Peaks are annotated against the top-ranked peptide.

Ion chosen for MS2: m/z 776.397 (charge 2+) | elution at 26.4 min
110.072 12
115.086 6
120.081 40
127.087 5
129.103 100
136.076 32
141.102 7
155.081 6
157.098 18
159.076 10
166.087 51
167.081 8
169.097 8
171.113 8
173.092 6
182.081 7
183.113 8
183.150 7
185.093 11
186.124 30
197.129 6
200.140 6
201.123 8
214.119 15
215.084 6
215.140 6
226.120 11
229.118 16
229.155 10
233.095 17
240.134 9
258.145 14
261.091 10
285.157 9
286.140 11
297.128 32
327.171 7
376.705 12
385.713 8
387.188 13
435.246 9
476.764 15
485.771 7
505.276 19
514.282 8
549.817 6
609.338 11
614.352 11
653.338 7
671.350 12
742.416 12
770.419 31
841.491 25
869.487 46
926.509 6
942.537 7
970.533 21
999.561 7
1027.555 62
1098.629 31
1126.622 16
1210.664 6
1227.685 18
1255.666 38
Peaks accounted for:
* 120.081 = immonium F
* 129.103 = int(GV-CO)
* 157.098 = int(GV)
* 159.076 = int(TG)
* 166.087 = y1
* 183.113 = int(TV-H2O)
* 201.123 = int(TV)
* 229.118 = int(VE)
* 233.095 = int(EM-CO)
* 240.134 = int(VTG-H2O)
* 258.145 = int(VTG)
* 261.091 = int(EM)
* 286.140 = int(GVE)
* 297.128 = y2
* 376.705 = b7-H2O(2+)
* 385.713 = b7(2+)
* 387.188 = int(TGVE)
* 435.246 = b8(2+)
* 476.764 = b9-H2O(2+)
* 485.771 = b9(2+)
* 505.276 = b10-H2O(2+)
* 514.282 = b10(2+)
* 653.338 = b6-H2O
* 671.350 = b6
* 770.419 = b7
* 841.491 = a8
* 869.487 = b8
* 942.537 = a9
* 970.533 = b9
* 999.561 = a10
* 1027.555 = b10
* 1098.629 = a11
* 1126.622 = b11
* 1255.666 = b12
Match: RPTQSTVVTGVEMF (high)
PTMs: none; Chemical formula: C67H110N18O22S; Monoisotopic mass: 1550.7763 Da; Share of listed intensity explained: 71%; Bonds covered: 8 of 13; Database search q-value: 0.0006; Protein match: Elongation factor Tu (tufB, A0A0K2G9S8); Protein positions: 256-269

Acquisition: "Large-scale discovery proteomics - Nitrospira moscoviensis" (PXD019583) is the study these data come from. The sample was taken from Nitrospira moscoviensis. Experimental condition: strain: M-1; genome: NZ_CP011801.1; material: cells; medium: NOB mineral salts medium with nitrite; setting: membrane bioreactor, steady state; extract: membrane protein fraction (DDM solubilised). Digestion was done with chymotrypsin. For these measurements the instrument was Q Exactive.